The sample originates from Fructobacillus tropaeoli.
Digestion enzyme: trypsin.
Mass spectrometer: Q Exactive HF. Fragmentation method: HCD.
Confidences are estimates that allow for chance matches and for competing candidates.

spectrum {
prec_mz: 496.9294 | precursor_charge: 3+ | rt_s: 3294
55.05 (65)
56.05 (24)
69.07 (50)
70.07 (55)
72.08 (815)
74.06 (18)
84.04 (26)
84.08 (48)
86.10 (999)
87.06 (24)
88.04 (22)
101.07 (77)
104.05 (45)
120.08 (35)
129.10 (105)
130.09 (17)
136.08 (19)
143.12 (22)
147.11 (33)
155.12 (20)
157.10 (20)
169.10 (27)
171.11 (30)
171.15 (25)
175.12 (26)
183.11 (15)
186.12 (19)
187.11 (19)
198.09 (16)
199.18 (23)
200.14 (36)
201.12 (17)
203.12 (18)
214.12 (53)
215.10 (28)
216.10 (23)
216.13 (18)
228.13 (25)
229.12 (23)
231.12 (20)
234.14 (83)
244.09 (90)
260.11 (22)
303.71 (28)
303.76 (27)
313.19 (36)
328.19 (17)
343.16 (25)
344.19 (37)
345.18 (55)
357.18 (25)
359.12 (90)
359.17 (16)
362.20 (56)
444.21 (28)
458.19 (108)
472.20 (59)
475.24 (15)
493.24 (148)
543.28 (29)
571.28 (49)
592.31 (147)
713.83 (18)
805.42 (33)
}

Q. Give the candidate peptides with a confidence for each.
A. VDQDIIGGVVMQSK
Certainty: 0.99

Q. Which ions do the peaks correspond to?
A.
  72.08 immonium V
  74.06 y1(2+)
  84.04 immonium Q-17
  84.08 immonium K-17
  86.10 immonium L/I
  88.04 immonium D
  101.07 immonium Q
  104.05 immonium M
  129.10 y1-18
  130.09 y1-17
  143.12 internal-IG-28
  147.11 y1
  157.10 internal-GV
  171.11 internal-IG
  187.11 a2
  198.09 internal-QS-18
  201.12 internal-DI-28
  203.12 internal-VM-28
  214.12 internal-GGV
  215.10 b2
  216.10 internal-QS
  216.13 y2-18
  228.13 internal-IGG
  229.12 internal-DI
  231.12 internal-VM
  234.14 y2
  244.09 internal-DQ
  260.11 internal-MQ
  313.19 internal-GGVV
  343.16 b3
  344.19 y3-18
  345.18 y3-17
  357.18 internal-QDI
  359.12 internal-DQD
  362.20 y3
  458.19 b4
  472.20 internal-DQDI
  475.24 y4-18
  493.24 y4
  543.28 a5
  571.28 b5
  592.31 y5
  805.42 y8

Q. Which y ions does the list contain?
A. y1, y2, y3, y4, y5 and y8.

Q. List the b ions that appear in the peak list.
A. b2, b3, b4 and b5.

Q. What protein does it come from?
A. ATP synthase subunit delta (atpH, A0A3F3HAQ3), residues 146 to 159.

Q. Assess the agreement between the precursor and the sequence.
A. Theory gives m/z 496.9291; the error is then +0.7 ppm.